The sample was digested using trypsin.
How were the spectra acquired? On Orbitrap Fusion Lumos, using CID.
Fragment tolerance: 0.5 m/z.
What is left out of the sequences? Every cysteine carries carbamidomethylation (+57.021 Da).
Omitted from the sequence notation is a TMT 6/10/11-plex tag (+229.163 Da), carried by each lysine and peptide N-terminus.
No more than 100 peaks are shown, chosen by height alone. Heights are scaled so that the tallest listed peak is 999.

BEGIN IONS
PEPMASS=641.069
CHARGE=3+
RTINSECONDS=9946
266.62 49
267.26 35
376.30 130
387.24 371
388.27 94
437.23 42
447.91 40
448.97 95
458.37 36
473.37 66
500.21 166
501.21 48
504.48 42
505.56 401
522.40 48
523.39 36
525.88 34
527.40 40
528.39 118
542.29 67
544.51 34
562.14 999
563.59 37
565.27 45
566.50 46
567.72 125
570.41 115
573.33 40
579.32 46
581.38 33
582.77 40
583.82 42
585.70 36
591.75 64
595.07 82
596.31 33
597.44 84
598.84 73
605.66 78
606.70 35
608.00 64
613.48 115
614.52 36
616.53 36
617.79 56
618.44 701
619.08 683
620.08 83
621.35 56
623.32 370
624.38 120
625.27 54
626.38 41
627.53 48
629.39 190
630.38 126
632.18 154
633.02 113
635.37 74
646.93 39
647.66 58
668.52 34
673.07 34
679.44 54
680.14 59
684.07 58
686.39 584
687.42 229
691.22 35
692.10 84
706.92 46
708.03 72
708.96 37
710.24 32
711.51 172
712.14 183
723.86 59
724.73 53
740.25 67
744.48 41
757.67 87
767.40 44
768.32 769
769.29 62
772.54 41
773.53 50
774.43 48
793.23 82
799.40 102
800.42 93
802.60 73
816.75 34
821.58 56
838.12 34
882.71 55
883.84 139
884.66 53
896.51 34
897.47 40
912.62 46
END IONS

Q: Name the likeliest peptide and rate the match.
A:
1. LLIVVELLLGEIPDR	confident

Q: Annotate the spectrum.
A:
y(3)	387.24
y(3) isotope	388.27
y(4)	500.21
y(4) isotope	501.21
b(7)^2+	505.56
b(8)^2+	562.14
b(9)^2+	618.44
y(5)	629.39
b(4)	668.52
y(6)	686.39
y(6) isotope	687.42
b(11)^2+	711.51
b(12)^2+	768.32
y(7)	799.40
y(8)	912.62

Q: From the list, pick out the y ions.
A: y3, y4, y5, y6, y7 and y8.